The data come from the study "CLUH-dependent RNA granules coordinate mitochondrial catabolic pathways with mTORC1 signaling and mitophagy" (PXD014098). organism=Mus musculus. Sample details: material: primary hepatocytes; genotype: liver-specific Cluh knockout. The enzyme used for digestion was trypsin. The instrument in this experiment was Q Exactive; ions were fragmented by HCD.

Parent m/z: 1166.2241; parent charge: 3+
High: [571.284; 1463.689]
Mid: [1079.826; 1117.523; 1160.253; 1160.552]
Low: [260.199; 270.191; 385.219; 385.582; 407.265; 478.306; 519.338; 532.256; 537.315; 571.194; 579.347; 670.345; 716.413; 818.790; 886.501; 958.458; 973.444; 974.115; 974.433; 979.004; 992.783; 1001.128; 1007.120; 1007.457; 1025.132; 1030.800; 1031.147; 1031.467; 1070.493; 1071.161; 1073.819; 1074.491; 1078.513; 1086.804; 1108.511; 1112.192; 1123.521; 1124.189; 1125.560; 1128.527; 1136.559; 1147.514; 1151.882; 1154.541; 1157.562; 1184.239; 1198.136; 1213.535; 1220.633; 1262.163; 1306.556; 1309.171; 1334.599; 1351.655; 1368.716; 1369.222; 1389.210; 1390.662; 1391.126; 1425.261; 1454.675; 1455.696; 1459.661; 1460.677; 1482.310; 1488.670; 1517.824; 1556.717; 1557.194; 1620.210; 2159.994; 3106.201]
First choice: unassigned
Precursor neutral mass: 3495.650 Da